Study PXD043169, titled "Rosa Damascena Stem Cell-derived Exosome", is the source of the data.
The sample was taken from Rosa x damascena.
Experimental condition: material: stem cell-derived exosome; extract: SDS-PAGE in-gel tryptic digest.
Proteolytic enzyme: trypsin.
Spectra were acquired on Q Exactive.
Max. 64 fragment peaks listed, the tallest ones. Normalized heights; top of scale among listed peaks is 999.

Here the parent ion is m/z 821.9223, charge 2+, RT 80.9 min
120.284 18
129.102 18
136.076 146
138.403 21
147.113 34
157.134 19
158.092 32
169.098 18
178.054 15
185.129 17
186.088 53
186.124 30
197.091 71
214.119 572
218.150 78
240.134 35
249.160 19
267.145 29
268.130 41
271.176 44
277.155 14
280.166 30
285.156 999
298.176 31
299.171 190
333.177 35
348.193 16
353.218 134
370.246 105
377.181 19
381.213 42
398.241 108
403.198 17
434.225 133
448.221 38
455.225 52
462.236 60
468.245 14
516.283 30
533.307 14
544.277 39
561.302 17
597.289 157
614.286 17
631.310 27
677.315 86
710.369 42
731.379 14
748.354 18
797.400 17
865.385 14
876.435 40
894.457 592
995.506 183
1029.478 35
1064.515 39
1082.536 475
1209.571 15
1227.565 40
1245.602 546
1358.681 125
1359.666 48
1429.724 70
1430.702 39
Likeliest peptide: VNALYSTPSIYTDAK
Conf.: low, 50%
Next best: VNALYSTPSLYTDAK (low, 50%)
Fragment ions (top candidate):
ion	m/z
b3	285.156
y8	894.457
b2	214.119
y11	1245.602
y10	1082.536
int NAL	299.171
y9	995.506
y5	597.289
imm(Y)	136.076
y4	434.225
y12	1358.681
b4	398.241
a4	370.246
int PSIYTD	677.315
y2	218.150
b2-NH3	197.091
y13	1429.724
int NALY	462.236
int NA	186.088
b4-NH3	381.213
y6	710.369
b3-NH3	268.130
b5-NH3	544.277
y3	333.177
y1	147.113
int NA-CO	158.092
int PSI	298.176
int PSI-H2O	280.166
a2	186.124
b3-H2O	267.145
b6-NH3	631.310
int LY-CO	249.160
int AL-CO	157.134
y1-H2O	129.102
b5	561.302
int AL	185.129
y7	797.400
int ALY	348.193
a5	533.307
b7-H2O	731.379
int LY	277.155